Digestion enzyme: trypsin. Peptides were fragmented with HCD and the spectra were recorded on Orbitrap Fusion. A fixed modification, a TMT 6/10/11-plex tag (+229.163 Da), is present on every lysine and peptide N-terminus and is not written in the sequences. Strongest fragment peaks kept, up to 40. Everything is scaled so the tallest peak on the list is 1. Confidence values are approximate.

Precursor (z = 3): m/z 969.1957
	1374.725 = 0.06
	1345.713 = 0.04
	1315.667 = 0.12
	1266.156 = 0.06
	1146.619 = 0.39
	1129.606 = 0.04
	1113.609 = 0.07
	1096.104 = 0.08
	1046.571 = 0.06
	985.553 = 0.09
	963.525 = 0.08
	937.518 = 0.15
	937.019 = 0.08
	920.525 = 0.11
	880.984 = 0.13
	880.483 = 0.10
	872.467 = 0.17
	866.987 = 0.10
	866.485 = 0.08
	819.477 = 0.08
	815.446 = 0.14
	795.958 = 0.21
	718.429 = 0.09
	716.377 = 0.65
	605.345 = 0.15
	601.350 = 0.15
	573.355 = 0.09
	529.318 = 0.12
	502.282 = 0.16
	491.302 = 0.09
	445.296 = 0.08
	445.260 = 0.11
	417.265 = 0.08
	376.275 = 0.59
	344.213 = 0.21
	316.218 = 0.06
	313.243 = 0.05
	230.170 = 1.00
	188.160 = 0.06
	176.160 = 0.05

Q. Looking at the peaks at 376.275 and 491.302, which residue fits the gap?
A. Difference 115.027, in line with aspartate (D) (residue mass 115.027).

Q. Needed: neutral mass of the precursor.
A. Neutral mass = 3 × (m/z − 1.00728) = 2904.565 Da.

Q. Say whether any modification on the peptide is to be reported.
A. The answer is no.

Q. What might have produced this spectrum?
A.
1. NTGVDVGLQSDSKPETTLNDK	99%

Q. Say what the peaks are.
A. {"230.170": "tag ion", "316.218": "a1", "344.213": "b1", "376.275": "y1", "417.265": "a2", "445.260": "b2", "445.296": "SK internal", "491.302": "y2", "502.282": "b3", "573.355": "a4", "601.350": "b4", "605.345": "y3", "716.377": "b5", "718.429": "y4", "795.958": "y10++", "815.446": "b6", "819.477": "y5", "872.467": "b7", "880.483": "b13++", "880.984": "b13++ M+1", "920.525": "y6", "963.525": "p-NH3+++", "985.553": "b8", "1113.609": "b9", "1146.619": "y8", "1315.667": "b11"}